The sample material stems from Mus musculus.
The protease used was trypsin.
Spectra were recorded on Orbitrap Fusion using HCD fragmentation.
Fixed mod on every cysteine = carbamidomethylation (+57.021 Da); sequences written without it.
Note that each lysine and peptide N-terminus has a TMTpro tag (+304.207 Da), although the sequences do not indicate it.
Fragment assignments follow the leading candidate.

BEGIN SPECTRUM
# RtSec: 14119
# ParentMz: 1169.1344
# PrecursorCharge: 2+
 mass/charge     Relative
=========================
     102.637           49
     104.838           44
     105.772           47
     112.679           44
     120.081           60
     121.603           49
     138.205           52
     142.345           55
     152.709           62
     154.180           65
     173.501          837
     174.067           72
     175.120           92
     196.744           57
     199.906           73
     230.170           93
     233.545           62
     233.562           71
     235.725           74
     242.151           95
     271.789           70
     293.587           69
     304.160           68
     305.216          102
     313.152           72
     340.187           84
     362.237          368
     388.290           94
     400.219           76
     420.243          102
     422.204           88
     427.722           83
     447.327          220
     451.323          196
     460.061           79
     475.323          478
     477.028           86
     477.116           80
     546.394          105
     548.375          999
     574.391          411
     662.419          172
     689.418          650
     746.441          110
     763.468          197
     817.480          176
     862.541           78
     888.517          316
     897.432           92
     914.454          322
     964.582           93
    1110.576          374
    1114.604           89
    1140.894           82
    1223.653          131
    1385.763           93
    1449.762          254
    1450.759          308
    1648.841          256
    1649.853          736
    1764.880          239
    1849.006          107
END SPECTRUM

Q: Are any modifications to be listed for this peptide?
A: Yes. Present: deamidation on N4.

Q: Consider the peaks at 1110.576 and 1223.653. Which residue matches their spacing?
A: With a residue mass of 113.084, leucine or isoleucine (L/I) matches the gap of 113.077.

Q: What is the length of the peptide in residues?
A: A total of 22 residues.

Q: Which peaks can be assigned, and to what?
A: 175.120 [y1], 914.454 [y10], 1110.576 [y12], 1223.653 [y13], 1449.762 [y15], 1648.841 [y18], 362.237 [b1], 475.323 [b2], 574.391 [b3], 689.418 [b4], 746.441 [b5], 817.480 [b6], 888.517 [b7], 1114.604 [b9], 897.432 [y10-NH3], 447.327 [a2], 546.394 [a3], 313.152 [internal-PTGG], 340.187 [internal-PEL], 305.216 [whole tag], 1450.759 [y15 iso1]

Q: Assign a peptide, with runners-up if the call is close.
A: GIVN[Deamidated]GAAPELPVPTGGPMAGAR
Certainty: 0.99

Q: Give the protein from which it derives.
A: V-type proton ATPase subunit B, brain isoform (Atp6v1b2, P62814), residues 8 to 29.

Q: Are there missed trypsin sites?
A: Missed cleavages: none.